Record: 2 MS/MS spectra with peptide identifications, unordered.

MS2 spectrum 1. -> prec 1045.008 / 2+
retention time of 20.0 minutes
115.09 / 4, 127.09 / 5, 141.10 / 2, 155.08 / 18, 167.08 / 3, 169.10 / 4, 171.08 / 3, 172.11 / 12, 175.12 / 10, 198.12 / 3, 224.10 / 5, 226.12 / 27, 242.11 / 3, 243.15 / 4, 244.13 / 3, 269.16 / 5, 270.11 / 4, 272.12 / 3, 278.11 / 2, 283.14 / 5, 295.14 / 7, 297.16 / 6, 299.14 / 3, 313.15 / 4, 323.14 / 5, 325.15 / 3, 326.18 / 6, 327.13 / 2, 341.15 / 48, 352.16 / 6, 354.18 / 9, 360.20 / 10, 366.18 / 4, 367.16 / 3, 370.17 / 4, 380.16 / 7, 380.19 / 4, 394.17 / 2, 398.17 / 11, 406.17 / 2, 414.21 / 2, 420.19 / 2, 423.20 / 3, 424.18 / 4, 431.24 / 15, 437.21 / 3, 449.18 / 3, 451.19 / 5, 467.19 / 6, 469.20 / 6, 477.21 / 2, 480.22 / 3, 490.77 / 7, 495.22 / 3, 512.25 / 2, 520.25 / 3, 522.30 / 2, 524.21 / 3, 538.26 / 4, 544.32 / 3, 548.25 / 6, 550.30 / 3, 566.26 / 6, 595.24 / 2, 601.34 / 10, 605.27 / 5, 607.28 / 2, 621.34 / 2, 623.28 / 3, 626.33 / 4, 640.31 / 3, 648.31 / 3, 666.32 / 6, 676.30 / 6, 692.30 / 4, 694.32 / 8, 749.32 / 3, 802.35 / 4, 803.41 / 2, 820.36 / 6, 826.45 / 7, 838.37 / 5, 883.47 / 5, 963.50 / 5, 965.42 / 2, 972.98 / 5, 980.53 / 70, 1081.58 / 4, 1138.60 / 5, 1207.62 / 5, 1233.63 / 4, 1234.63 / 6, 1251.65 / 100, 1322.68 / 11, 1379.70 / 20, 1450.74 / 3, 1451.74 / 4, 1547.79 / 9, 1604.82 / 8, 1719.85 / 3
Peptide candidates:
1. GSPGADGPAGAPGTPGPQGISGQR: 0.99
Explained intensity: 50%
Measured neutral mass: 2088.001 Da
Peak labels:
175.12	y1
360.20	y3
1251.65	y13
626.33	y13²⁺
1322.68	y14
1379.70	y15
1450.74	y16
1547.79	y17
1604.82	y18
1719.85	y19
972.98	y22²⁺
242.11	b3
299.14	b4
370.17	b5
838.37	b11
1233.63	y13-H2O
1234.63	y13-NH3
224.10	b3-H2O
352.16	b5-H2O
467.19	b6-H2O
524.21	b7-H2O
692.30	b9-H2O
749.32	b10-H2O
820.36	b11-H2O
226.12	PGA internal
270.11	DGP internal
283.14	GPQ internal
297.16	PAGA internal
313.15	SPGA internal
341.15	PGAD internal
380.19	PGPQ internal
398.17	PGADG internal
437.21	PGPQG internal
495.22	PGADGP internal
550.30	PGPQGI internal
1451.74	y16+i

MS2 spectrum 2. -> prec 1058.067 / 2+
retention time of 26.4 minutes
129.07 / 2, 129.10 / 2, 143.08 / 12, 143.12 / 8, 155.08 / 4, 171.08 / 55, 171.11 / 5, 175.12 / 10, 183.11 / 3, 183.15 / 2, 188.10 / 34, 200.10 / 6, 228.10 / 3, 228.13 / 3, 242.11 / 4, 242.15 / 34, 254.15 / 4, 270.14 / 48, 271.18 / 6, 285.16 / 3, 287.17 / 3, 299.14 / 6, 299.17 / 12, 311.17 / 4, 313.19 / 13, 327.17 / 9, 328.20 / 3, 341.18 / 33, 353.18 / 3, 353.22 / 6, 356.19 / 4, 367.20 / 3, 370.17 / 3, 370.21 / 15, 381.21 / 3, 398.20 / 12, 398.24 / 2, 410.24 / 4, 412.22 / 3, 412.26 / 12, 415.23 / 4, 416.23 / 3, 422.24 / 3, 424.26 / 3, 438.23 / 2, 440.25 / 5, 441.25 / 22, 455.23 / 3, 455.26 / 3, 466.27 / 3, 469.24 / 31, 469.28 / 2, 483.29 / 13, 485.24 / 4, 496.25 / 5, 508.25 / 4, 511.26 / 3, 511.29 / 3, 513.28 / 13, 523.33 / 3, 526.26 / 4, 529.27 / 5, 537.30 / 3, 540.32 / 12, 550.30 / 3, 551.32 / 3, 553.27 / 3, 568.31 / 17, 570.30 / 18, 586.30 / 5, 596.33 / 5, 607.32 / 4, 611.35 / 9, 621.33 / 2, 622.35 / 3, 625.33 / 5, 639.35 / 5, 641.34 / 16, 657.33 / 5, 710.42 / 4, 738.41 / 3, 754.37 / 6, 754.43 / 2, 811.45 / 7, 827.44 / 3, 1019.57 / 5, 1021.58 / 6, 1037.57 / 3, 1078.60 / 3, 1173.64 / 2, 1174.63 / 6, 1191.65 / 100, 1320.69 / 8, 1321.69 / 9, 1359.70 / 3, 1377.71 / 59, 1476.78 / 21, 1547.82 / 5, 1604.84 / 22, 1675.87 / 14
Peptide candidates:
1. GIPGVSGSVGEPGPIGISGPPGAR: 0.90
Explained intensity: 13%
Measured neutral mass: 2114.119 Da
Peak labels:
175.12	y1
641.34	y7
754.43	y8
1021.58	y11
1078.60	y12
1547.82	y17
1604.84	y18
171.11	b2
424.26	b5
511.29	b6
568.31	b7
550.30	b7-H2O
143.12	a2
483.29	a6
540.32	a7

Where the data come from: The protease here was trypsin. The mass spectrometer was Q Exactive.